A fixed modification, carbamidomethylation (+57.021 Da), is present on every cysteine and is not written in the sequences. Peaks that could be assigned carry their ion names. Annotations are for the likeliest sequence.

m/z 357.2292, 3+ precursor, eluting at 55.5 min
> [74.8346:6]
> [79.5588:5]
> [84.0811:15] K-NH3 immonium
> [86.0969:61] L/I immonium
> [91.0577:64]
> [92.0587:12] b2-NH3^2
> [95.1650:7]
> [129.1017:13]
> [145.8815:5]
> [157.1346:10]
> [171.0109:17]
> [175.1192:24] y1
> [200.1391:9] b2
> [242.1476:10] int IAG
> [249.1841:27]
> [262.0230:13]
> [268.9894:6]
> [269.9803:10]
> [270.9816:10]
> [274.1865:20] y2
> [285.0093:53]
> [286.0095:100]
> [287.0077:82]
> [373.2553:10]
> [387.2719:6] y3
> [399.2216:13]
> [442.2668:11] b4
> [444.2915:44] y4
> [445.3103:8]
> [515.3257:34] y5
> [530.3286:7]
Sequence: AKEIIAGLVR
Estimated probability: 0.99
Chemical formula: C48H88N14O13
Monoisotopic mass: 1068.6655 Da
Precursor mass error: +0.2 ppm
Explained intensity: 35%
Bond coverage: 7 of 9
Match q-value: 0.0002
Observed mass: 1068.666 Da

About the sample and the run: Sample origin: Streptococcus pneumoniae TIGR4. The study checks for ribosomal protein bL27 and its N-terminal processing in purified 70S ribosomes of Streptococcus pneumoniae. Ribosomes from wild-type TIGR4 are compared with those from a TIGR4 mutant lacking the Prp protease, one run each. Purified 70S ribosomes were lysed in LDS buffer with nuclease. 20 µg of protein was run partway into a 10% Bis-Tris gel and Coomassie stained. Each lane was cut into three slices and digested with trypsin. LC-MS/MS on a Q Exactive HF. The sample: strain: TIGR4; material: purified 70S ribosome; extract: in-gel trypsin digest, three gel slices. The digestion used trypsin. The spectra were recorded on Q Exactive HF.